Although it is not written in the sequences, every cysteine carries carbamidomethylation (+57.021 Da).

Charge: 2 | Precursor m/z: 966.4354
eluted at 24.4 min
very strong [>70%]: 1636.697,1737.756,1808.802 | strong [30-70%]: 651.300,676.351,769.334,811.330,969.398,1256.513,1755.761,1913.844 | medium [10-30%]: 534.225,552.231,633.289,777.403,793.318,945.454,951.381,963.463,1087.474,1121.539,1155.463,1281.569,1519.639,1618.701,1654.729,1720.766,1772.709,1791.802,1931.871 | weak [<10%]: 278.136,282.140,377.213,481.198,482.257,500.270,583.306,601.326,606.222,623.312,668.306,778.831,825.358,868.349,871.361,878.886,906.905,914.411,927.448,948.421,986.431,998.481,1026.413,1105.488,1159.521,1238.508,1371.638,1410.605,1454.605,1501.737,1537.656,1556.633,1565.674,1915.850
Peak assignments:
ion	m/z
y3	278.136
b4	481.198
internal PTTVT	500.270
b5-H2O	534.225
b5	552.231
b6-H2O	633.289
b6	651.300
y7	676.351
y8	777.403
b7-H2O	793.318
b7	811.330
b8	868.349
y10-H2O	945.454
b9-H2O	951.381
y10	963.463
b9	969.398
b10	1026.413
y12	1121.539
b11	1155.463
b12-H2O	1238.508
b12	1256.513
y13	1281.569
b14	1454.605
b15-H2O	1537.656
b16-H2O	1636.697
b16	1654.729
b17-H2O	1737.756
b17	1755.761
b18-H2O	1808.802
Peptide matches:
* TYTDAVCGTGETPTTVTAS	99%
PTMs: only the fixed ones | Intensity explained: 69% | Bond coverage: 12 of 18 | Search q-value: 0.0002 | From protein: Uncharacterized protein (AM587_10004340, A0A0W8CW84)

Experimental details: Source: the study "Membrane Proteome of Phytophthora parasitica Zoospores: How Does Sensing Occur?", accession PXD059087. The sample material stems from Phytophthora nicotianae. The sample: material: zoospore cell body membrane fraction; time: zoospore stage; medium: V8 liquid medium, then 2% water agar for 7 days, zoospores released in water; extract: membrane-enriched (Mem-PER), SDS-PAGE gel band in-gel tryptic digest. The digestion used trypsin. The mass spectrometer was timsTOF Pro.